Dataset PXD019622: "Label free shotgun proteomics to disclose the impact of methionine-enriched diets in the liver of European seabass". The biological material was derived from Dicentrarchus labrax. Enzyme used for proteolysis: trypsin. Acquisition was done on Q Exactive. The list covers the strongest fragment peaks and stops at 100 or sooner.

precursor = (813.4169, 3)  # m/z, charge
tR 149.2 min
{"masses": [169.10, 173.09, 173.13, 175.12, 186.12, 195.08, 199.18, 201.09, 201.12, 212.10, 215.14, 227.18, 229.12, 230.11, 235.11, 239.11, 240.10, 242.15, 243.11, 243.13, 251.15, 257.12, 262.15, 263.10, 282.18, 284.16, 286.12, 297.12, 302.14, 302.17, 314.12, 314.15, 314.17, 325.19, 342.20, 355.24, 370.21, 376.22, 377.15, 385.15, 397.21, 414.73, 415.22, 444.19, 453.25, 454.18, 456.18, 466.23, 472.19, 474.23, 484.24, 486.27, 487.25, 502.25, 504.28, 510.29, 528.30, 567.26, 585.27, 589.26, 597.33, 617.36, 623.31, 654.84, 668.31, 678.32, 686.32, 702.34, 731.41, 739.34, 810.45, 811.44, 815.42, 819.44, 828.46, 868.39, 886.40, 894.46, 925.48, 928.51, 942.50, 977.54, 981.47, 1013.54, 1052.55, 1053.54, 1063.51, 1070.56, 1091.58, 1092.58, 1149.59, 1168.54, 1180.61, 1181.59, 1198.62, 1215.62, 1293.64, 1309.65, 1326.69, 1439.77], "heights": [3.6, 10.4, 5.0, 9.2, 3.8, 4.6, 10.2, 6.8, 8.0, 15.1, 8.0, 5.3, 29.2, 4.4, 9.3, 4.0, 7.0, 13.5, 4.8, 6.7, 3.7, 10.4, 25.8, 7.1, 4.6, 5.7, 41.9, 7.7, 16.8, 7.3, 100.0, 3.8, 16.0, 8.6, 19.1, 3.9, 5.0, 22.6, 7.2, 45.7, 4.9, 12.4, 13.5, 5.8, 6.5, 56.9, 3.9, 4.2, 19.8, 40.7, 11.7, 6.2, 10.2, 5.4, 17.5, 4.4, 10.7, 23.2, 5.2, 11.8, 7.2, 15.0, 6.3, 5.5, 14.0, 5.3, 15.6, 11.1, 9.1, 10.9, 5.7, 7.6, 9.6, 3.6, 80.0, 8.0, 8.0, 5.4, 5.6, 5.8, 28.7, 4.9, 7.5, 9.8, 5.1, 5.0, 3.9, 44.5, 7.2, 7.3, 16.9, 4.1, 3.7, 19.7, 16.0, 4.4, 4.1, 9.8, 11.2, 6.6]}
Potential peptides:
- C[+39.9949]GLASLTAELLQQGANPNLQTQK (medium)
Precursor neutral mass: 2437.229 Da
Annotated peaks: {"173.09": "internal TA", "173.13": "internal SL-CO", "199.18": "internal LL-CO", "201.09": "internal AE", "201.12": "internal SL", "212.10": "internal NP", "215.14": "internal LT", "227.18": "internal LL", "230.11": "internal QT", "242.15": "internal LQ", "243.11": "internal GAN", "243.13": "internal EL", "257.12": "internal QQ", "284.16": "internal SLT-H2O", "286.12": "a3", "302.14": "internal TAE", "302.17": "internal SLT", "314.12": "b3", "314.15": "internal QQG", "314.17": "internal AEL", "325.19": "internal PNL", "355.24": "internal LLQ", "370.21": "internal LQQ", "376.22": "y3", "385.15": "b4", "414.73": "y7++", "415.22": "internal LTAE", "444.19": "a5", "453.25": "internal PNLQ", "454.18": "b5-H2O", "472.19": "b5", "486.27": "y4-H2O", "487.25": "y4-NH3", "504.28": "y4", "567.26": "b6-H2O", "585.27": "b6", "617.36": "y5", "654.84": "y12-H2O++", "668.31": "b7-H2O", "686.32": "b7", "731.41": "y6", "739.34": "b8-H2O", "810.45": "y7-H2O", "811.44": "y7-NH3", "828.46": "y7", "868.39": "b9-H2O", "886.40": "b9", "925.48": "y8-NH3", "942.50": "y8", "981.47": "b10-H2O", "1013.54": "y9", "1052.55": "y10-H2O", "1053.54": "y10-NH3", "1070.56": "y10", "1180.61": "y11-H2O", "1181.59": "y11-NH3", "1198.62": "y11", "1309.65": "y12-NH3", "1326.69": "y12", "1439.77": "y13"}